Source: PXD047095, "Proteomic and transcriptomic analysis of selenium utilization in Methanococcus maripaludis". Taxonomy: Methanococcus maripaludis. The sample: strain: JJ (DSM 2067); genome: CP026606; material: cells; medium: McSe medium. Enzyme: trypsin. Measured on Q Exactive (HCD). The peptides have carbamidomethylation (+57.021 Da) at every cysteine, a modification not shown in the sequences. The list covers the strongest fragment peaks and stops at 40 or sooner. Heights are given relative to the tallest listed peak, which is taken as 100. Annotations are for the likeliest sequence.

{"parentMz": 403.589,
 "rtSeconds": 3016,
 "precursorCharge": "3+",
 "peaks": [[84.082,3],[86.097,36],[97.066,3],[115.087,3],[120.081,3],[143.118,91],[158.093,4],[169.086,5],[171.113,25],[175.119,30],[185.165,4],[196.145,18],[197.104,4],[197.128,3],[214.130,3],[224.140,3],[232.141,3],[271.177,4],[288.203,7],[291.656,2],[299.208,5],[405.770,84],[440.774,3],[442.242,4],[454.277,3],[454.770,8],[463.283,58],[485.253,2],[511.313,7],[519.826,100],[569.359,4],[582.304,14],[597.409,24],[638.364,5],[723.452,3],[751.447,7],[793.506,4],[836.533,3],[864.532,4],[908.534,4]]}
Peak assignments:
ion	m/z
y1 +R	175.12
y2 +I	288.20
y5 +PVI	597.41
y5++	299.21
y7++ +GR	405.77
y8++ +D	463.28
y9++ +L	519.83
y10++ +V	569.36
b2 +AV	171.11
y1-NH3	158.09
y2-NH3	271.18
y7-NH3	793.51
y8-NH3	908.53
y8-H2O++	454.28
y8-NH3++	454.77
y9-NH3++	511.31
a2	143.12
int PV	197.13
int GR	214.13
int LDGR	442.24
imm. L/I	86.10
Assignment: AVLDGRPVIIR - almost certain
Chemical formula: C54H97N17O14
Calculated mass: 1207.7401 Da
Matched intensity: 85%
Cleavages seen: 7 of 10
Neutral mass: 1207.745 Da
Residues the ladder does not order: G5-R6, P7-I9